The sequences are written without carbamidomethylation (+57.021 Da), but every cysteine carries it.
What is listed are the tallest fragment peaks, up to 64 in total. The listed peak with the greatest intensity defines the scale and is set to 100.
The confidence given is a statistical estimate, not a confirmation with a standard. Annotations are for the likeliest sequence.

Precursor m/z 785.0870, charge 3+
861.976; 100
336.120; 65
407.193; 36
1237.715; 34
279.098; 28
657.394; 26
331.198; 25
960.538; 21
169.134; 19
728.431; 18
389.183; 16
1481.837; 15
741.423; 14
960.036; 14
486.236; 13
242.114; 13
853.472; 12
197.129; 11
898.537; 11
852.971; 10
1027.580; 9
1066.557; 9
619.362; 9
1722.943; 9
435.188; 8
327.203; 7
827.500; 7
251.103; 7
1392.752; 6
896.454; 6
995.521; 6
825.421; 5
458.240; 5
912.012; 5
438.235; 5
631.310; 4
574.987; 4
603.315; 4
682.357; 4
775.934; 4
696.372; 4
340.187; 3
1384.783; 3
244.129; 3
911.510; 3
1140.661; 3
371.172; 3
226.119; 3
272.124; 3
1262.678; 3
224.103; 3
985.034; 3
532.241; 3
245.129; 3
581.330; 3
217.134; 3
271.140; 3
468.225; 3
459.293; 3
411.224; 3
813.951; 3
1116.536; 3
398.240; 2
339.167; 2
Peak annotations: [(169.134, "internal VP-CO"), (197.129, "internal VP"), (217.134, "internal PF-CO"), (224.103, "internal PGS-H2O"), (242.114, "internal PGS"), (245.129, "internal PF"), (251.103, "a2"), (272.124, "internal DGV"), (279.098, "b2"), (327.203, "internal PTK"), (331.198, "y3"), (336.120, "b3"), (339.167, "internal PGSP"), (340.187, "internal PLE"), (389.183, "internal GSPF"), (398.240, "internal APTK"), (407.193, "a4"), (411.224, "internal PLEA"), (435.188, "b4"), (438.235, "internal PVPGS"), (459.293, "y4"), (486.236, "internal PGSPF"), (532.241, "b5"), (581.330, "internal PLEAVA"), (603.315, "a6"), (619.362, "y12 2+"), (631.310, "b6"), (657.394, "y6"), (728.431, "y7"), (741.423, "y14 2+"), (775.934, "y15-H2O 2+"), (827.500, "y8"), (852.971, "y17-H2O 2+"), (853.472, "y17-H2O 2+ M+1"), (861.976, "y17 2+"), (898.537, "y9"), (911.510, "y18 2+"), (912.012, "y18 2+ M+1"), (960.036, "y19 2+"), (960.538, "y19 2+ M+1"), (1027.580, "y10"), (1116.536, "b11"), (1140.661, "y11"), (1237.715, "y12"), (1384.783, "y13"), (1481.837, "y14"), (1722.943, "y17")]
Top candidate: YDGVPVPGSPFPLEAVAPTKPSK 0.99
Chemical formula: C110H169N25O32
Monoisotopic mass: 2352.2365 Da
Explained intensity: 90%
Cleavages seen: 16 of 22
Taxon: Homo sapiens
Neutral mass: 2352.239 Da
Peptide ends: one end was not made by the enzyme

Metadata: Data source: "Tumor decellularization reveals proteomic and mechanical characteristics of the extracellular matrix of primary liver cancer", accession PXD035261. The sample under study is from Homo sapiens. Enzymatic digestion was performed using trypsin. Tandem mass spectra were obtained on Orbitrap Fusion Lumos by means of HCD fragmentation.